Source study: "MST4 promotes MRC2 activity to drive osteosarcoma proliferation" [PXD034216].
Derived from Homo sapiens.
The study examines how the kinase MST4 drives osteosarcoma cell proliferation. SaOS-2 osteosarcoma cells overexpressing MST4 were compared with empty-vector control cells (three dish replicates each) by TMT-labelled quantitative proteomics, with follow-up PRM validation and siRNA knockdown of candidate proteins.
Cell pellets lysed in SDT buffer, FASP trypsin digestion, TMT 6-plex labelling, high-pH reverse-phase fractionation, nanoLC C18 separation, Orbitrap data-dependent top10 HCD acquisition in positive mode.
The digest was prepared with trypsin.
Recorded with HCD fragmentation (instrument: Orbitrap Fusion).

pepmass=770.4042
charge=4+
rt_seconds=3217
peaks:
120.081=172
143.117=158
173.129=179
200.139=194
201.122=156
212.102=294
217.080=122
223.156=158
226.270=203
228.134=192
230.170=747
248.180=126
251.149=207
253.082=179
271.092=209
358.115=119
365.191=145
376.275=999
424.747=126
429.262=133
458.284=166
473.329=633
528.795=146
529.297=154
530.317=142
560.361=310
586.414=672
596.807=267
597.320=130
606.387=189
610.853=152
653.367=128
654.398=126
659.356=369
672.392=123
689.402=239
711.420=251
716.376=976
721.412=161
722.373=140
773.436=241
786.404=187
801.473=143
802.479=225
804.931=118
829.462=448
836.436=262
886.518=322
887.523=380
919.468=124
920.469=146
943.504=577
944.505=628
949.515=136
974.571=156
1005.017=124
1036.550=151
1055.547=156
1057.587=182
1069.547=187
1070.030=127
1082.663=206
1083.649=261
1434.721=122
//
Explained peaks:
  376.275 y1
  606.387 y3
  721.412 y4
  836.436 y5
  949.515 y6
  1036.550 y7
  458.284 b2
  654.398 b4
  711.420 b5
  424.747 b6++
  596.807 b10++
  1434.721 b12
  786.404 b13++
  365.191 internal VGHA
  120.081 F immonium
  230.170 tag ion
Top hit: [+229.1629]-VEPVGHADTGLEHIPNFSLDDMVK[+229.1629]
Probability correct: 99%
Monoisotopic mass: 3077.5898 Da; Error: -0.7 ppm; Bond coverage: 13 of 23; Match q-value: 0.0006; Species: Homo sapiens; Stretches of unproven order: V1-E2, P3-V4, A7-G10, L11-E12, I14-F17, M22-V23